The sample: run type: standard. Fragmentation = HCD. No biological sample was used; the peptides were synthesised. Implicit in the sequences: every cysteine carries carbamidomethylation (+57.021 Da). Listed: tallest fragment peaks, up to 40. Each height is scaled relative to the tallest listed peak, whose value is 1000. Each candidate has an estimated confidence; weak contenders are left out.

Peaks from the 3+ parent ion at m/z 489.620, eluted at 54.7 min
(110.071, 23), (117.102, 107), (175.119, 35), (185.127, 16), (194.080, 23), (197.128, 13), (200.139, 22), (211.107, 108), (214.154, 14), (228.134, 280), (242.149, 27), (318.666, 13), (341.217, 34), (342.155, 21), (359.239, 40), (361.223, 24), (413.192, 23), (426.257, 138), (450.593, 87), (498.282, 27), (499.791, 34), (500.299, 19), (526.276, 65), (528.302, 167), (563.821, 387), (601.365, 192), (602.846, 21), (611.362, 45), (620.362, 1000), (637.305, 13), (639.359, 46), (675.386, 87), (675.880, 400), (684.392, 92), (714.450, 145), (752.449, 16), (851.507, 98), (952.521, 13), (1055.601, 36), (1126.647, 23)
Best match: VQLAGFHILEALR (near certain)
Formula: C68H111N19O17 | Calculated mass: 1465.8405 Da | Backbone bonds with an ion: 10 of 12 | Stretches of unproven order: L9-E10, A11-L12
Identified fragments: 175.119 y1, 359.239 y3, 601.365 y5, 714.450 y6, 851.507 y7, 426.257 y7^2+, 499.791 y8^2+, 1055.601 y9, 528.302 y9^2+, 563.821 y10^2+, 620.362 y11^2+, 684.392 y12^2+, 228.134 b2, 341.217 b3, 611.362 y11-H2O^2+, 675.386 y12-H2O^2+, 675.880 y12-NH3^2+, 211.107 b2-NH3, 200.139 a2, 185.127 LA internal, 214.154 QL-CO internal, 242.149 QL internal, 342.155 GFH internal, 413.192 AGFH internal, 110.071 Imm-H